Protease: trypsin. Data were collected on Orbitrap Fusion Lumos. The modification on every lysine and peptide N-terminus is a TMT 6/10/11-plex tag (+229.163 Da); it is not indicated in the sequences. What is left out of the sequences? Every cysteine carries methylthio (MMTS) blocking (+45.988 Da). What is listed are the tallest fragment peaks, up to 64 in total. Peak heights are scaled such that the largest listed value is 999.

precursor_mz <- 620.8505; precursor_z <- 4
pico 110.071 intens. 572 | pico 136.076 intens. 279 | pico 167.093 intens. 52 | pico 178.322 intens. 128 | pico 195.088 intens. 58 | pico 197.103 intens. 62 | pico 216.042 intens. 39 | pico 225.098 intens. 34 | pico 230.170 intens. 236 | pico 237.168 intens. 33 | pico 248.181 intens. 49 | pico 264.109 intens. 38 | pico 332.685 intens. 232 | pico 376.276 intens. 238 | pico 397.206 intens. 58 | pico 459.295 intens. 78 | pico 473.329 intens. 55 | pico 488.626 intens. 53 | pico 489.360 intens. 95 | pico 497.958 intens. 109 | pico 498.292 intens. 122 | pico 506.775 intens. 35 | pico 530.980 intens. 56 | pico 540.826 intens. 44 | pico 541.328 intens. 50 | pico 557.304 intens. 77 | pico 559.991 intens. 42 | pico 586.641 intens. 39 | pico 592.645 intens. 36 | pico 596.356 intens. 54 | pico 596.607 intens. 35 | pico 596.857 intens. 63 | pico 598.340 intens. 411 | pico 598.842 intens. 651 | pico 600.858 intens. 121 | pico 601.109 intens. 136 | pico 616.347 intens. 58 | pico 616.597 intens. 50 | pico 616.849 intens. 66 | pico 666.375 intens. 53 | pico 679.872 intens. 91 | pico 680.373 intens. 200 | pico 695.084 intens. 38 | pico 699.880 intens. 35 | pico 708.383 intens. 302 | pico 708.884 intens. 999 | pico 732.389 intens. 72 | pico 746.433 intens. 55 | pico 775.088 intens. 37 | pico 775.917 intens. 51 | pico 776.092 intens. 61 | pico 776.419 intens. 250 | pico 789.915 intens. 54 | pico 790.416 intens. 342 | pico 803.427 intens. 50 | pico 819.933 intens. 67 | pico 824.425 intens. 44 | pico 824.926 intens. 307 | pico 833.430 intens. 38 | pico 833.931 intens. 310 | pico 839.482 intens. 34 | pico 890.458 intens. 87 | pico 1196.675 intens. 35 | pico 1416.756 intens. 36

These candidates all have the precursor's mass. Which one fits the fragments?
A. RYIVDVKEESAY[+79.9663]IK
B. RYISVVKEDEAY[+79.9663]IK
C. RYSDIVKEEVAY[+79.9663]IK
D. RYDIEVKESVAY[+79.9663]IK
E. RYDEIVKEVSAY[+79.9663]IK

E, RYDEIVKEVSAY[+79.9663]IK. Matching the b and y ions to the spectrum gives 8 for A, 6 for B, 6 for C, 9 for D and 12 for E.

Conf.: 0.99
Fragment annotation:
136.076 → imm(Y)
376.276 → y1
230.170 → intact tag
332.685 → b3++
498.292 → b8+++ 13C
497.958 → b8+++
489.360 → y2
890.458 → y5
732.389 → y3
616.849 → precursor-NH3++++ 13C
596.857 → precursor-H3PO4++++ 13C2
397.206 → b4++
616.347 → precursor-H2O++++
530.980 → b9+++
746.433 → b8++
596.356 → precursor-H3PO4++++
616.597 → precursor-NH3++++
803.427 → y4
559.991 → b10+++
216.042 → imm(Y(ph))
596.607 → precursor-H3PO4++++ 13C
839.482 → b10++